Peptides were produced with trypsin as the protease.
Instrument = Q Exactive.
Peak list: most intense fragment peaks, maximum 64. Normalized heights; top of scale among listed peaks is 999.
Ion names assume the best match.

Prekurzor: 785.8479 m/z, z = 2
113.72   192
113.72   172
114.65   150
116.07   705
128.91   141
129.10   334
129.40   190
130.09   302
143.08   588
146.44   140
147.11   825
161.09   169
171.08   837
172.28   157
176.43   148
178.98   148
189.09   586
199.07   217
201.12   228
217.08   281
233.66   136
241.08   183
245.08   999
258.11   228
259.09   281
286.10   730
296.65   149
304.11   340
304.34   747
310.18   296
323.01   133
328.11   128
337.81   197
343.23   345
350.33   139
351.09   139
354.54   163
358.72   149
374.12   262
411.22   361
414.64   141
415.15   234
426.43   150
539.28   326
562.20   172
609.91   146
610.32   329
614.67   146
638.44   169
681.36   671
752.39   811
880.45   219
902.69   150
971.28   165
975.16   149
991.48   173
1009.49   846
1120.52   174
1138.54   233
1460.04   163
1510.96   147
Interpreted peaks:
ion	m/z
y1-H2O	129.10
y1-NH3	130.09
int. AA	143.08
y1	147.11
a2	161.09
b2-H2O	171.08
b2	189.09
int. TD-H2O	199.07
int. TD	217.08
int. EE-H2O	241.08
int. DE	245.08
int. EQ	258.11
int. EE	259.09
b3-H2O	286.10
b3	304.11
y2	310.18
int. DEE	374.12
y3	411.22
b4-H2O	415.15
y4	539.28
b5	562.20
y5	610.32
y6	681.36
y7	752.39
y8	880.45
y9-H2O	991.48
y9	1009.49
y10-H2O	1120.52
y10	1138.54
Suggested sequence: STDEEEQAAAQTYK
Confidence: high
Other contenders: n/a
Modifications: none
Molecular formula: C64H99N17O29
Theoretical neutral mass: 1569.6795 Da
Share of listed intensity explained: 65%
Order not fixed by the main ion series: S1-T2